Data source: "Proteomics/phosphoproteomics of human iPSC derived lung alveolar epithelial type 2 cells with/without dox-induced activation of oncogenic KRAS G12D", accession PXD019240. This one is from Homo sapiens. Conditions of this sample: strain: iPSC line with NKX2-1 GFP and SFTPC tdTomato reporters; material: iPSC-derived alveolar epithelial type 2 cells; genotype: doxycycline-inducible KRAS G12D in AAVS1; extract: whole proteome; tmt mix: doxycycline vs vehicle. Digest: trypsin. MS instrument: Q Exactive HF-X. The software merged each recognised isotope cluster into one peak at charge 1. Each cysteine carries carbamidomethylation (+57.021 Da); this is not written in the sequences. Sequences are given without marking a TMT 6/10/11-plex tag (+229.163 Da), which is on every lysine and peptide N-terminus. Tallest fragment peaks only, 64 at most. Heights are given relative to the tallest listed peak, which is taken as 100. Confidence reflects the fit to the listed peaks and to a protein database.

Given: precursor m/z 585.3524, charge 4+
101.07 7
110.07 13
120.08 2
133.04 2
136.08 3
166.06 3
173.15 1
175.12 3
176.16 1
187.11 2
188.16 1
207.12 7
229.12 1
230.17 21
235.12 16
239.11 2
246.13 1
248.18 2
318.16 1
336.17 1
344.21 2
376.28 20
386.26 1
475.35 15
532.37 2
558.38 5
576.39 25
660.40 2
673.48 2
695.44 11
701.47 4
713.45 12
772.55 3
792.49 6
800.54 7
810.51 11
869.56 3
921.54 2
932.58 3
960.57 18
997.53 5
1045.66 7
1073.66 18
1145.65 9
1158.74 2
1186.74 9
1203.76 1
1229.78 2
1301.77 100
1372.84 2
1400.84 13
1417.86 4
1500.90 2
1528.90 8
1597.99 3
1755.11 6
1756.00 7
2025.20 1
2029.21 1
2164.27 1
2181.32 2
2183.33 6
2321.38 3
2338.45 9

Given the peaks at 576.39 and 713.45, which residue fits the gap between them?
The spacing of 137.06 matches histidine (H), whose residue mass is 137.06.

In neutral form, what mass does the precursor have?
2337.380 Da, which is the difference m/z − 1.00728 multiplied by 4.

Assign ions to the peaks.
{"imm Q": 101.07, "imm H": 110.07, "imm C(cam)": 133.04, "internal PH-CO": 207.12, "internal LD": 229.12, "whole tag": 230.17, "internal PH": 235.12, "internal HT": 239.11, "internal PHT-H2O": 318.16, "internal PHT": 336.17, "b1": 344.21, "y1": 376.28, "y2": 475.35, "y3-H2O": 558.38, "y3": 576.39, "a2": 673.48, "y4-H2O": 695.44, "b2": 701.47, "y4": 713.45, "a3": 772.55, "y5-H2O": 792.49, "b3": 800.54, "y5": 810.51, "y6-NH3": 921.54, "a4": 932.58, "b4": 960.57, "a5": 1045.66, "b5": 1073.66, "a6": 1158.74, "b6": 1186.74, "b7": 1301.77, "a8": 1372.84, "b8": 1400.84, "a9": 1500.90, "b9": 1528.90}

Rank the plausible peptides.
NKVCLLDVQPHTVK
Match confidence: 99%
Not ruled out: none

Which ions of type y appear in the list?
y1, y2, y3, y4 and y5.

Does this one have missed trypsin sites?
n = 1; after K2.

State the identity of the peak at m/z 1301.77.
m/z 1301.77 is identified as b7, representing the first 7 residues (NKVCLLD), charge 1+.